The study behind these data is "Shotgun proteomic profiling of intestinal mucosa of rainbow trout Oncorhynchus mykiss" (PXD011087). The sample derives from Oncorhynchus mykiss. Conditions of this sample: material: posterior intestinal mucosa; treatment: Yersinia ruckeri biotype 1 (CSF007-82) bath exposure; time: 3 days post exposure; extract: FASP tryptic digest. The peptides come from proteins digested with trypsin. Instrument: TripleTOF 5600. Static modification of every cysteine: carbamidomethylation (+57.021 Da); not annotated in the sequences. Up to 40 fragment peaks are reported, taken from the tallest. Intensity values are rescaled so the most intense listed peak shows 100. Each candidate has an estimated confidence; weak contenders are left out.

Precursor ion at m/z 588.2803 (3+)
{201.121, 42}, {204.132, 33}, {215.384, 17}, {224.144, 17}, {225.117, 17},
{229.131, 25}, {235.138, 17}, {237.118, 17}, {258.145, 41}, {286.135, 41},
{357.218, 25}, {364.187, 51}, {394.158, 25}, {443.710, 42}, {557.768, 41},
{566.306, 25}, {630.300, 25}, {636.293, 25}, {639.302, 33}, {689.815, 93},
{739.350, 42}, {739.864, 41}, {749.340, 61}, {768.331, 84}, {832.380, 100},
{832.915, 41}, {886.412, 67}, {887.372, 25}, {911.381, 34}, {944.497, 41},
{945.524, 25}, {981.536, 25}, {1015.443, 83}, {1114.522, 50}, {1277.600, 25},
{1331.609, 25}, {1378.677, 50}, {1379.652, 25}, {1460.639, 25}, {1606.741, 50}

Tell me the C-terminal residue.
Lysine, symbol K.

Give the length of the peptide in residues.
16 residues.

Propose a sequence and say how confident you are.
VGEVTYVEHLMDGEGK
Chance of being right: 0.99

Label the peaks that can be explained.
{"y2": 204.132, "y7": 749.340, "y8": 886.412, "y8^2": 443.710, "y9": 1015.443, "y10": 1114.522, "y10^2": 557.768, "y11": 1277.600, "y11^2": 639.302, "y12^2": 689.815, "y13^2": 739.350, "y14": 1606.741, "y15^2": 832.380, "b3": 286.135, "y11-18^2": 630.300, "a3": 258.145, "internal VT": 201.121, "internal VTY": 364.187}